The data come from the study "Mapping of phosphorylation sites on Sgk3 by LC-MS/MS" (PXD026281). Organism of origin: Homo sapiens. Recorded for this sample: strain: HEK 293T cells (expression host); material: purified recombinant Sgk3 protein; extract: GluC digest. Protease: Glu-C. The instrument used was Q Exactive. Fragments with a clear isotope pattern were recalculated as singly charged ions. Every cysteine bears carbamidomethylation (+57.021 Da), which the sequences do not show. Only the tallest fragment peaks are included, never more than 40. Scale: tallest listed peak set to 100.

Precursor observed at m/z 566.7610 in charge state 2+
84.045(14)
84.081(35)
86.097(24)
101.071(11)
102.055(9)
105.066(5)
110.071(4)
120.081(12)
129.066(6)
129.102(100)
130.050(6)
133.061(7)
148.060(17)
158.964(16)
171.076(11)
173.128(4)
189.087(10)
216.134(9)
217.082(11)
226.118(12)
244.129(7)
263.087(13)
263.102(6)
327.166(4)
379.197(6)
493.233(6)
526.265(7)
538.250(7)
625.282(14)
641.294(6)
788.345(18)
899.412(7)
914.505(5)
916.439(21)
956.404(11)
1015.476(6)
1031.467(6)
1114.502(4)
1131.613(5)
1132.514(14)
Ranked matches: {"TDKYSKFDE": "very high, 99%"}
Formula: C50H73N11O19
Calculated mass: 1131.5084 Da
Precursor error: -0.9 ppm
Matched intensity: 48%
Backbone bonds with an ion: 7 of 8
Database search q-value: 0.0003
Taxon: Homo sapiens
Measured neutral mass: 1131.507 Da
Residues whose order the peaks leave open: K6-F7
Explained peaks: E-H2O immonium at 84.045, K-NH3 immonium at 84.081, E immonium at 102.055, F immonium at 120.081, y1-H2O at 130.050, y1 at 148.060, a2 at 189.087, b2 at 217.082, y2 at 263.087, b3-H2O at 327.166, int(KYS) at 379.197, b8 2+ at 493.233, int(YSKF) at 526.265, y4 at 538.250, y5 at 625.282, y6 at 788.345, y7-NH3 at 899.412, y7 at 916.439, y8 at 1031.467, p at 1132.514